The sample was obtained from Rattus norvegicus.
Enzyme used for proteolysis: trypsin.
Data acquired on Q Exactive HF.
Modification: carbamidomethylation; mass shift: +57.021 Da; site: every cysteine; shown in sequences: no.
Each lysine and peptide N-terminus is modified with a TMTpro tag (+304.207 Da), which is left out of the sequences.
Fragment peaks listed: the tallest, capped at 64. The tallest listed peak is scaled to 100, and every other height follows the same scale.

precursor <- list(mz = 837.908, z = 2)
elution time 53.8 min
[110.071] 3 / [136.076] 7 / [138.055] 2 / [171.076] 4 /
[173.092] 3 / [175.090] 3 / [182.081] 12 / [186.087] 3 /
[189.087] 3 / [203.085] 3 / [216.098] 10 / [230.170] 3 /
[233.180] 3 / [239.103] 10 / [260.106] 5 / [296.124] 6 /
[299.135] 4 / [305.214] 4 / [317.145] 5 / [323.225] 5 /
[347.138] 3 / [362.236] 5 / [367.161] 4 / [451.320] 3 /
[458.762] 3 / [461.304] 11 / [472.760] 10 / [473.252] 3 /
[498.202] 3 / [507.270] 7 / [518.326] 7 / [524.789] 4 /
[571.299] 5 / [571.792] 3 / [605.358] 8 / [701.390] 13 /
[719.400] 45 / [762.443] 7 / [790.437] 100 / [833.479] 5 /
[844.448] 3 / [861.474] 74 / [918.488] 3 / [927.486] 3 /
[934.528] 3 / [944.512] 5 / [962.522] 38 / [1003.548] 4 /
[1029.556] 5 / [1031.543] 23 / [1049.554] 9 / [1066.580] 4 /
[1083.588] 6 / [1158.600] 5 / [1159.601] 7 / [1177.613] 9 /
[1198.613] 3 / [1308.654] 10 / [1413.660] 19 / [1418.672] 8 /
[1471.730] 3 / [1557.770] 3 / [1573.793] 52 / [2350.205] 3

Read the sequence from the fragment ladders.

Given a precursor m/z of 837.908 and a charge of 2+, the neutral mass equals 1673.801 Da.

y series, read from the C-terminus, beginning at water plus a proton (19.018):
y1 182.081: +163.063 = Y
y2 239.103: +57.022 = G
y3 296.124: +57.021 = G
y4 367.161: +71.037 = A
y5 498.202: +131.041 = M
From the last y ion to the intact peptide (MH+): 1176.61 = an open gap

b series, N-terminal end first, starting from the mass of a proton (1.007):
b1 362.236: +361.229 = G with the terminal +304.21
b2 461.304: +99.068 = V
b3 518.326: +57.022 = G
b4 605.358: +87.032 = S
b5 719.400: +114.042 = N
b6 790.437: +71.037 = A
b7 861.474: +71.037 = A
b8 962.522: +101.048 = T
b9 1049.554: +87.032 = S
b10 1177.613: +128.059 = Q
b11 1308.654: +131.041 = M

The matching sequence is GVGSNAATSQMAGGY, which has a calculated mass of 1673.800 Da.

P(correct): 99%
Ions assigned: imm Y (136.076), internal-TS-H2O (171.076), internal-AT (173.092), internal-MA-CO (175.090), y1 (182.081), internal-NA (186.087), internal-TS (189.087), internal-MA (203.085), internal-SQ (216.098), y2 (239.103), internal-QM (260.106), y3 (296.124), internal-TSQ-H2O (299.135), cleaved tag (305.214), internal-TSQ (317.145), internal-SQM (347.138), b1 (362.236), y4 (367.161), b2 (461.304), y5 (498.202), b3 (518.326), b4 (605.358), b5-H2O (701.390), b5 (719.400), a6 (762.443), b6 (790.437), a7 (833.479), b7-NH3 (844.448), b7 (861.474), a8 (934.528), b8-H2O (944.512), b8 (962.522), b9-H2O (1031.543), b9 (1049.554), b10-H2O (1159.601), b10 (1177.613), b11 (1308.654)